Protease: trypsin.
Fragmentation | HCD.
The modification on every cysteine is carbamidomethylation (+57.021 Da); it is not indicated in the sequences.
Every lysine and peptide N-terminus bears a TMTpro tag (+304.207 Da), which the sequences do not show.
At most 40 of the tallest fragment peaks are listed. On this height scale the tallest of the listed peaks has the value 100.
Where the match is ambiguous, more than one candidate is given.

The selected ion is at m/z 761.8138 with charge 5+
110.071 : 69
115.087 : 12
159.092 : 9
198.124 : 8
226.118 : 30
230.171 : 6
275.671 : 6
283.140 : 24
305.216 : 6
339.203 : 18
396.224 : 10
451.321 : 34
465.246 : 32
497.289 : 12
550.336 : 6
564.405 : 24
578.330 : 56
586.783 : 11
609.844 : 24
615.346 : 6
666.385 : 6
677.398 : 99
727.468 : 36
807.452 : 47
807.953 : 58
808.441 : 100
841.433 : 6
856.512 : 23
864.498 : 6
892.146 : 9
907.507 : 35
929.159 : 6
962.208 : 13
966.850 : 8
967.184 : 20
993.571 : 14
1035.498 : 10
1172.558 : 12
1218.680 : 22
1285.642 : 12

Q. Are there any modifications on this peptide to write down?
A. No, nothing to report.

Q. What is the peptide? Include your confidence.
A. CIVMVPQWGTHQTVHLPGQLPQHEYLK [high, 99%]

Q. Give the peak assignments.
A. 110.071 is Imm-H, 159.092 is Imm-W, 198.124 is PQ-CO internal, 226.118 is PQ internal, 283.140 is PGQ internal, 305.216 is whole tag, 339.203 is QLP internal, 396.224 is LPGQ internal, 451.321 is y1, 465.246 is b1, 497.289 is y5^2, 550.336 is a2, 564.405 is y2, 578.330 is b2, 609.844 is y7^2, 666.385 is y8^2, 677.398 is b3, 727.468 is y3, 807.452 is y11^2, 807.953 is y11^2 iso1, 808.441 is b4, 856.512 is y4, 907.507 is b5, 966.850 is y22^3, 967.184 is y22^3 iso1, 993.571 is y5, 1218.680 is y7

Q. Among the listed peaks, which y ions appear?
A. y1, y2, y3, y4, y5, y7, y8, y11 and y22.

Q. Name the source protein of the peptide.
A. Pre-mRNA-processing-splicing factor 8 (PRPF8, Q6P2Q9), residues 2144 to 2170.